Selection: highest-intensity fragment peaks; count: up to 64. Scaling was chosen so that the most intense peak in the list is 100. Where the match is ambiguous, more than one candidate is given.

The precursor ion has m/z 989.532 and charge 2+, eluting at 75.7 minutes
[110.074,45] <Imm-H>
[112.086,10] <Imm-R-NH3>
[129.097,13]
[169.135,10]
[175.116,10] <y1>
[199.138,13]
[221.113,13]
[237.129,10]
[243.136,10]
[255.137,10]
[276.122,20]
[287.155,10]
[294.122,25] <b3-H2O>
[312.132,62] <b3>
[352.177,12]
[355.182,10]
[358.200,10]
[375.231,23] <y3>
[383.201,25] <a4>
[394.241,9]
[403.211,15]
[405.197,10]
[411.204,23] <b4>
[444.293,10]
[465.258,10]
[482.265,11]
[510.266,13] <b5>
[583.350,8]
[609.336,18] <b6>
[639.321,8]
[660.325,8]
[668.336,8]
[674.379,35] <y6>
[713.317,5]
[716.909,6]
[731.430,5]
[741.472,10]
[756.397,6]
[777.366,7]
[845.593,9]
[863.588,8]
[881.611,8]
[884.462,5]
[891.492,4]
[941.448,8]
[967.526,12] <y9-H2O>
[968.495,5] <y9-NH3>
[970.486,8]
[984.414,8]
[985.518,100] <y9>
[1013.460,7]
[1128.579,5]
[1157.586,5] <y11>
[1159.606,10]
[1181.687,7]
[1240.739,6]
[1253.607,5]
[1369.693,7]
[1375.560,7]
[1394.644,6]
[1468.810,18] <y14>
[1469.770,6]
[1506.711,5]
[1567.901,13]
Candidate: SSHVVVVLGDPVDALDISR
Match probability: 0.99
Mods: none; Formula: C86H144N24O29; Organism: Corynebacterium glutamicum; Stretches of unproven order: S1-H3, V7-L8, G9-D10, P11-D13, A14-D16, I17-S18

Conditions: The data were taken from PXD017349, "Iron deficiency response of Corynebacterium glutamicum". The sample originates from Corynebacterium glutamicum ATCC 13032. Experimental condition: strain: ATCC 13032; genotype: wild type; material: cells; medium: glucose minimal medium; time: late exponential phase; treatment: regular iron; dose: 36 µM iron. Proteolysis: trypsin. Data acquired on TripleTOF 6600.